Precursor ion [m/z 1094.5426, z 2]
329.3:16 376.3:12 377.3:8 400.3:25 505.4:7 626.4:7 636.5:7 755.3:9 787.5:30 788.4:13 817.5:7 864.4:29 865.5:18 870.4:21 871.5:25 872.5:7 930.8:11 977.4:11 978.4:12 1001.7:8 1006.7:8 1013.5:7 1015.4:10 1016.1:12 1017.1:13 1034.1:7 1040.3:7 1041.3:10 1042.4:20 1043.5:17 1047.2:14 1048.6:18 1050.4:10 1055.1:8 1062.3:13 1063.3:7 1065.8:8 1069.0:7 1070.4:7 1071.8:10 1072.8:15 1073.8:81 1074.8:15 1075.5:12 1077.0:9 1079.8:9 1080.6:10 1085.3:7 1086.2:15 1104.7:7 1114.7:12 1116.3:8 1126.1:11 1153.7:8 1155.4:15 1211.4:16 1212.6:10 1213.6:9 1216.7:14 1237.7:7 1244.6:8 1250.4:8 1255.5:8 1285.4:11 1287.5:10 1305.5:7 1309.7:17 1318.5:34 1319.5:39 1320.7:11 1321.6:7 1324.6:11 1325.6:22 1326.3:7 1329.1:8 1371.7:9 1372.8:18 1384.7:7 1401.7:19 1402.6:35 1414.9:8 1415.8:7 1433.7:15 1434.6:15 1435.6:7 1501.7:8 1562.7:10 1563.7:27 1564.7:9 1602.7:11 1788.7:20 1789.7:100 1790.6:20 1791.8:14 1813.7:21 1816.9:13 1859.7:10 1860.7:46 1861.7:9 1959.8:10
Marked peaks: 376.3 -> y1 +K(+229.16), 505.4 -> y2 +E, 636.5 -> y3 +M, 864.4 -> y4 +C(+125.05), 977.4 -> y5 +I, 1318.5 -> y7 +C(+125.05)I, 1433.7 -> y8 +D, 1562.7 -> y9 +E, 1788.7 -> y11 +PE, 1859.7 -> y12 +A, 329.3 -> b1 +(+229.16)-V, 400.3 -> b2 +A, 626.4 -> b4 +PE, 755.3 -> b5 +E, 870.4 -> b6 +D, 1211.4 -> b8 +C(+125.05)I, 1324.6 -> b9 +I, 1080.6 -> b7-H2O, 1070.4 -> a7, 865.5 -> y4 iso1, 1212.6 -> b8 iso1, 1434.6 -> y8 iso1
First choice: (+229.16)-VAPEEDC(+125.05)IIC(+125.05)MEK(+229.16)
Match confidence: confident
Mods: a TMT 6/10/11-plex tag on the N-terminus, N-ethylmaleimide on C7, N-ethylmaleimide on C10 and a TMT 6/10/11-plex tag on K13
Molecular formula: C89[13C]8H156N18[15N]2O30S3
Share of listed intensity explained: 22%
Bond coverage: 10 of 12
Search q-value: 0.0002
Protein match: Probable E3 ubiquitin-protein ligase DTX2 (Dtx2, Q8R3P2)
Residues: 403-415
Taxon: Mus musculus

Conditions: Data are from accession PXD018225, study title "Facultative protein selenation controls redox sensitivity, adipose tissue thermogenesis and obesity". Source species: Mus musculus. The proteins were cleaved with trypsin. Peptides were fragmented with CID and the spectra were recorded on LTQ Orbitrap Velos. Fragments were measured at unit resolution, so match them within 0.5 m/z.